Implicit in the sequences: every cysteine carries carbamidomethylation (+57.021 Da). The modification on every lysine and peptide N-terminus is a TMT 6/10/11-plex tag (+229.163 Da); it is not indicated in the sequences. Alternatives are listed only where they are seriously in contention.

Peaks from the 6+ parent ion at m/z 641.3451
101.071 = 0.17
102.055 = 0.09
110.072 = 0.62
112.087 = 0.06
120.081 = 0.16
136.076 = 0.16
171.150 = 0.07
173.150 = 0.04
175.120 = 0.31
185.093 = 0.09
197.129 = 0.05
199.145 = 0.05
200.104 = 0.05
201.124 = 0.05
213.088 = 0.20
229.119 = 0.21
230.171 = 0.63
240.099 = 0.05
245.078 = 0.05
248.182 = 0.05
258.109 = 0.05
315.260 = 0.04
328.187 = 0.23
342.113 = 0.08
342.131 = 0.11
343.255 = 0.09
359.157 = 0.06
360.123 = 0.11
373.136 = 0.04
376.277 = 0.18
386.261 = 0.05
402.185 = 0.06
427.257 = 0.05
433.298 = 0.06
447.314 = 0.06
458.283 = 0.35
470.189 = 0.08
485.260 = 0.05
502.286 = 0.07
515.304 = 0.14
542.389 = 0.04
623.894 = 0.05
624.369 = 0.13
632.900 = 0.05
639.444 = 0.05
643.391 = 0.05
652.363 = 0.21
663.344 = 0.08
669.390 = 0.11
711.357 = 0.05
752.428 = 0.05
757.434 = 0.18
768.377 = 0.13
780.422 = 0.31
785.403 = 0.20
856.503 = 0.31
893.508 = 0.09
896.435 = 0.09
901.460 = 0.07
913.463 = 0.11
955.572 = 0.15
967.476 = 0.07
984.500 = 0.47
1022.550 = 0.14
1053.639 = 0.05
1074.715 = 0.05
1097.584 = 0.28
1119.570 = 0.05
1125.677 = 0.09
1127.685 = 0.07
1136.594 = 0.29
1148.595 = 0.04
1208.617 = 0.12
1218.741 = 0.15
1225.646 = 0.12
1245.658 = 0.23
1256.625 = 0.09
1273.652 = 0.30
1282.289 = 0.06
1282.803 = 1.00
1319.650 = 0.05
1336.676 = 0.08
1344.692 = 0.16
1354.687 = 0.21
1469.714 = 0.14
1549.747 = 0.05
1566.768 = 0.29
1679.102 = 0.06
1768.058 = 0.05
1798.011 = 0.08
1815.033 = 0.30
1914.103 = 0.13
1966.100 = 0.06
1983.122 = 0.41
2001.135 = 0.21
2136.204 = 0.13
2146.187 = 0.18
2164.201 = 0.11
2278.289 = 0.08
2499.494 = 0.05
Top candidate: LN[Deamidated]GHQLENHALKVSYIPDEQIAQGPENGRR
Confidence: almost certain
PTMs: deamidation on N2; Elemental formula: C161[13C]8H270N48[15N]2O52; Error: +1.0 ppm; Source protein: Insulin-like growth factor 2 mRNA-binding protein 1 (IGF2BP1, Q9NZI8); Measured neutral mass: 3842.027 Da; Order not shown by the fragments: L11-K12, G24-E26, N27-R29
Ion assignments: tag ion at 230.171 | imm. H at 110.072 | y9 at 984.500 | b14-H2O at 1983.122 | b2 at 458.283 | b5 at 780.422 | y1 at 175.120 | b12 at 1815.033 | b9 at 1273.652 | b8 at 1136.594 | y14 at 1566.768 | y10 at 1097.584 | a9 at 1245.658 | b14 at 2001.135 | y12 at 1354.687 | b4 at 652.363 | internal-PD at 213.088 | y7 at 785.403 | b15-H2O at 2146.187 | imm. Q at 101.071 | imm. Y at 136.076 | b10 at 1344.692 | b7 at 1022.550 | y13 at 1469.714 | b3 at 515.304 | b13 at 1914.103 | a4 at 624.369 | y7-NH3 at 768.377 | a15 at 2136.204 | y11-NH3 at 1208.617 | y11 at 1225.646 | b15 at 2164.201 | y8 at 913.463 | internal-PDE at 342.131 | b6 at 893.508 | internal-PD-CO at 185.093 | b9-NH3 at 1256.625 | y8-NH3 at 896.435 | b1 at 343.255 | imm. E at 102.055 | y12-H2O at 1336.676 | internal-PDEQ at 470.189 | b12-NH3 at 1798.011 | y9-NH3 at 967.476 | y4 at 502.286 | imm. R-NH3 at 112.087 | internal-EQ at 258.109 | y14-NH3 at 1549.747 | internal-EQ-H2O at 240.099 | y6-NH3 at 711.357 | y4-NH3 at 485.260 | a5 at 752.428 | internal-DE at 245.078 | internal-AQ at 200.104 | b8-NH3 at 1119.570 | internal-DEQ at 373.136 | a1 at 315.260 | internal-ALK at 542.389

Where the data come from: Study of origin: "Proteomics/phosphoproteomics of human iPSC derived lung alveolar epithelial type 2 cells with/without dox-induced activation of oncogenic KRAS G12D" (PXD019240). The sample is from Homo sapiens. Conditions of this sample: strain: iPSC line with NKX2-1 GFP and SFTPC tdTomato reporters; material: iPSC-derived alveolar epithelial type 2 cells; genotype: doxycycline-inducible KRAS G12D in AAVS1; extract: whole proteome; tmt mix: doxycycline vs vehicle. Protein digestion was performed with trypsin. Instrument = Q Exactive HF-X. Fragments with a clear isotope pattern were recalculated as singly charged ions.